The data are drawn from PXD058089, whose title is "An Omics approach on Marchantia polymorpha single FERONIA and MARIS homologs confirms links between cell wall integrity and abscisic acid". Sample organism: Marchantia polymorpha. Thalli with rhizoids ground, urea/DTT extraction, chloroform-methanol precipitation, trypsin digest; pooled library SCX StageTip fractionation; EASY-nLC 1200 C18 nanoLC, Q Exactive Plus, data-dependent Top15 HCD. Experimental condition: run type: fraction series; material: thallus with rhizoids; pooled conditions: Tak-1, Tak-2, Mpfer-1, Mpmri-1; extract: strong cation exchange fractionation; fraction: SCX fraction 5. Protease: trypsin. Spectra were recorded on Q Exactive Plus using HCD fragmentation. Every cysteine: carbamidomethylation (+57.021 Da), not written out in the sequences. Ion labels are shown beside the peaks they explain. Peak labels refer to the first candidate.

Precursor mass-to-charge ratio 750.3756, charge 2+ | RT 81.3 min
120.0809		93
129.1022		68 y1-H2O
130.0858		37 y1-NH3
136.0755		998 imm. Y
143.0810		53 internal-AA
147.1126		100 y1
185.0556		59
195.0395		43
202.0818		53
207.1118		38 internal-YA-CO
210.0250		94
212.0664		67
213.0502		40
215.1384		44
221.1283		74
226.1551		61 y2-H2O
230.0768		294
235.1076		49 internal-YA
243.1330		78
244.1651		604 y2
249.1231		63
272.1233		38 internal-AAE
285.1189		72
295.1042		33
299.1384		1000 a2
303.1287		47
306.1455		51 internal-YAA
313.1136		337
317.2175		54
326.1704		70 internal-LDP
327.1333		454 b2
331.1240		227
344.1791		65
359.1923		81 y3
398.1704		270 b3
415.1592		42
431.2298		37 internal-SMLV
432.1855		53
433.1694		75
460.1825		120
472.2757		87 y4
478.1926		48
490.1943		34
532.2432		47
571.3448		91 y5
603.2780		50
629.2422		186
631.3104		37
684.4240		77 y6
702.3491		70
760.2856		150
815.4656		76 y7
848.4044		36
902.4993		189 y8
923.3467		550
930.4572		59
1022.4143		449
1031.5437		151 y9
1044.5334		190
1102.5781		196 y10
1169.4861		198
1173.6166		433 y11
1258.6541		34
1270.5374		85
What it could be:
- YYAAESMLVLDPK (99%)
Modified residues: none
Bond coverage: 11 of 12
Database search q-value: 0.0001
Observed mass: 1498.737 Da
Residues the ladder does not order: none